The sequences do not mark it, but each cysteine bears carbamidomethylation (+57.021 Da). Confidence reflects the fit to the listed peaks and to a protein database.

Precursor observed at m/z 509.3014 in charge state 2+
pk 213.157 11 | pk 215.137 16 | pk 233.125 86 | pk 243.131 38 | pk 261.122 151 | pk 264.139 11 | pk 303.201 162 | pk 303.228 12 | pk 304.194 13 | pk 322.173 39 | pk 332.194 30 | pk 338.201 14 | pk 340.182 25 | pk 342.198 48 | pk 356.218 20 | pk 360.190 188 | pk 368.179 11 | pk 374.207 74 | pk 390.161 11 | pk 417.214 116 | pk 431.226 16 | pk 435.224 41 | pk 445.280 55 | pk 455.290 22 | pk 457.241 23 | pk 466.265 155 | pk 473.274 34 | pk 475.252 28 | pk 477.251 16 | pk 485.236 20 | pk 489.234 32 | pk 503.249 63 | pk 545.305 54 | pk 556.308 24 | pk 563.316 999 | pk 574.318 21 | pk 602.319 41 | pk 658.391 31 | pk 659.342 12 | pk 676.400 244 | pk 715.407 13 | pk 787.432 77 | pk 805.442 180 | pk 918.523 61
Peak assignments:
  303.20 y3 +VGK
  466.27 y4 +Y
  563.32 y5 +P
  676.40 y6 +L
  805.44 y7 +E
  918.52 y8 +L
  213.16 b2 +VL
  342.20 b3 +E
  455.29 b4 +L
  715.41 b6 +PY
  787.43 y7-H2O
  215.14 int(LE-CO)
  233.13 int(PY-CO)
  243.13 int(LE)
  261.12 int(PY)
  356.22 int(LEL)
  360.19 int(PYV)
  374.21 int(LPY)
  417.21 int(PYVG)
  473.27 int(LPYV)
  503.25 int(ELPY)
Top candidate: VLELPYVGK (confidence 99%)
Elemental formula: C49H80N10O13; Error: -2.3 ppm; Matched intensity: 83%; Bond coverage: 6 of 8; Observed mass: 1016.588 Da; Residues whose order the peaks leave open: V7-K9

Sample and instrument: The sample was digested using trypsin. The instrument used was timsTOF Pro.